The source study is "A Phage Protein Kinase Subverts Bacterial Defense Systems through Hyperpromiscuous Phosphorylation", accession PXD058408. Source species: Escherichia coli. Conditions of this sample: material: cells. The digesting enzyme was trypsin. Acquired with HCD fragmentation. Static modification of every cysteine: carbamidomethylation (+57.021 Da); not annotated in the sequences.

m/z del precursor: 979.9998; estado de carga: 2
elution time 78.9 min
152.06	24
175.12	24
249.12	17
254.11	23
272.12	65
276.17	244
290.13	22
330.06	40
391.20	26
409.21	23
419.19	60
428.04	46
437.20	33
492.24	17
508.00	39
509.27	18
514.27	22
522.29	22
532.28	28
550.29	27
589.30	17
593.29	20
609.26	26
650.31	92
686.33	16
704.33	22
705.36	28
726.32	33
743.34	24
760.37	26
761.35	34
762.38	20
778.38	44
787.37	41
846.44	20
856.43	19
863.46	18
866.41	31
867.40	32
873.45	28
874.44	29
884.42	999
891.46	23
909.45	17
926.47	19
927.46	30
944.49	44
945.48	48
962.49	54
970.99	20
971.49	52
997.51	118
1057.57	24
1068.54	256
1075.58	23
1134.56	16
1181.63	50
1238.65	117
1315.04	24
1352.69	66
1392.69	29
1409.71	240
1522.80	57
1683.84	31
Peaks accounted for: 175.12: y_1 +R; 276.17: y_2 +T; 391.20: y_3 +D; 492.24: y_4 +T; 593.29: y_5 +T; 650.31: y_6 +G; 787.37: y_7 +H; 884.42: y_8 +P; 997.51: y_9 +I; 1068.54: y_10 +A; 1181.63: y_11 +I; 1238.65: y_12 +G; 1352.69: y_13 +N; 1409.71: y_14 +G; 705.36: y_14 2+; 1522.80: y_15 +L; 290.13: b_3 +TST; 437.20: b_4 +F; 550.29: b_5 +L; 778.38: b_8 +GNG; 891.46: b_9 +I; 962.49: b_10 +A; 1075.58: b_11 +I; 1683.84: b_17; 866.41: y_8-H2O; 867.40: y_8-NH3; 1392.69: y_14-NH3; 272.12: b_3-H2O; 419.19: b_4-H2O; 532.28: b_5-H2O; 589.30: b_6-H2O; 704.33: b_7-NH3; 760.37: b_8-H2O; 761.35: b_8-NH3; 873.45: b_9-H2O; 874.44: b_9-NH3; 944.49: b_10-H2O; 945.48: b_10-NH3; 1057.57: b_11-H2O; 409.21: a_4; 522.29: a_5; 863.46: a_9; 970.99: precursor-H2O 2+; 971.49: precursor-NH3 2+; 249.12: internal TF; 609.26: internal PHGTTD
Possible identities:
1. TSTFLGNGIAIPHGTTDTR | 0.99
Modifications: none
Molecular formula: C84H135N25O29
Precursor error: -0.4 ppm
Matched intensity: 88%
Bond coverage: 16 of 18
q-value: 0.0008
Protein: Multiphosphoryl transfer protein (fruB, P69812)
Taxon: Escherichia coli